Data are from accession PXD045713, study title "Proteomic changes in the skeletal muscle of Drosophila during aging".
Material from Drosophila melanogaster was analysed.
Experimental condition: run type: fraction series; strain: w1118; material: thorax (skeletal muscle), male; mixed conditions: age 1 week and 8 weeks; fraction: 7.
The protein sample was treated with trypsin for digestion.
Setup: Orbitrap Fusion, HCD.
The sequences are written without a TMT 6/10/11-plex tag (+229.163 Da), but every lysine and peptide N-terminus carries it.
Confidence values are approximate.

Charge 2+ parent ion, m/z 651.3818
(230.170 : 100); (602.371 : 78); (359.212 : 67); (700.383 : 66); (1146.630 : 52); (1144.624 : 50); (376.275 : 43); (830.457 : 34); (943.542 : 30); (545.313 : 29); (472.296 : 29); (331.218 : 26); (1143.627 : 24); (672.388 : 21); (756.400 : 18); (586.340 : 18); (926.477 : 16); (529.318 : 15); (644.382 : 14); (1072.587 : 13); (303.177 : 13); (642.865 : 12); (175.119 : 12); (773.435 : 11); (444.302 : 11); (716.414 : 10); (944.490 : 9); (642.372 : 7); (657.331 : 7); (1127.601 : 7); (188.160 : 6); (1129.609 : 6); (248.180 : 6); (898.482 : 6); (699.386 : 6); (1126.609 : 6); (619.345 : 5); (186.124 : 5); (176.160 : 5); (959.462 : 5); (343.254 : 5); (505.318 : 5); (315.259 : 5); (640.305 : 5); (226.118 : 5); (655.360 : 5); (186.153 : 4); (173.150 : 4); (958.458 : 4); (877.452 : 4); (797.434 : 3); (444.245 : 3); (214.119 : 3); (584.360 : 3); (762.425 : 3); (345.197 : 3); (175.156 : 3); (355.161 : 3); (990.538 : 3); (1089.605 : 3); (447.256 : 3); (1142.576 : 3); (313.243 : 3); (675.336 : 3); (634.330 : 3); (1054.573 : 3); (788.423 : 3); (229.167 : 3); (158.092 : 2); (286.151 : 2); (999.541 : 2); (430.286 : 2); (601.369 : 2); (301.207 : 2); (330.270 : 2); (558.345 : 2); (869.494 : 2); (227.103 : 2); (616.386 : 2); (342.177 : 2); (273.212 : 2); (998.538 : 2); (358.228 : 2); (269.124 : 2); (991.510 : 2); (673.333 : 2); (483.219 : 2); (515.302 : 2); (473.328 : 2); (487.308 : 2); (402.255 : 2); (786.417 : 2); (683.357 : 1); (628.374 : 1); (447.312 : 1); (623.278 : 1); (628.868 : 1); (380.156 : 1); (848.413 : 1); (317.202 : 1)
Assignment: ELGGNPEK
Confidence: 0.90
PTMs: only the fixed ones
Chemical formula: C51[13C]8H98N12[15N]2O18
Share of listed intensity explained: 60%
Backbone bonds with an ion: 7 of 7
Source protein: Cytoplasmic aconitate hydratase (Irp-1A, Q9NFX3)
Residues: 112-119
Measured neutral mass: 1300.749 Da
Order taken from the database: none
Identified fragments:
internal-PE	227.103
whole tag	230.170
internal-GNP	269.124
a1	331.218
internal-LGGN	342.177
b1	359.212
y1	376.275
a2	444.302
b2	472.296
y2-H2O	487.308
y2	505.318
b3	529.318
a4	558.345
y3-H2O	584.360
b4	586.340
y3	602.371
precursor-H2O++	642.372
precursor-NH3++	642.865
a5	672.388
b5-NH3	683.357
y4-NH3	699.386
b5	700.383
y4	716.414
y5	773.435
b6	797.434
y6	830.457
a7	898.482
b7	926.477
y7	943.542
Further peaks fit a co-eluting peptide: LSDVPQEQR/2 at m/z 650.86, with y1 175.119, y2 303.177, b2 430.286, b3 545.313, b4 644.382, y5 657.331, y6 756.400, b6 869.494, y8 958.458, b7 998.538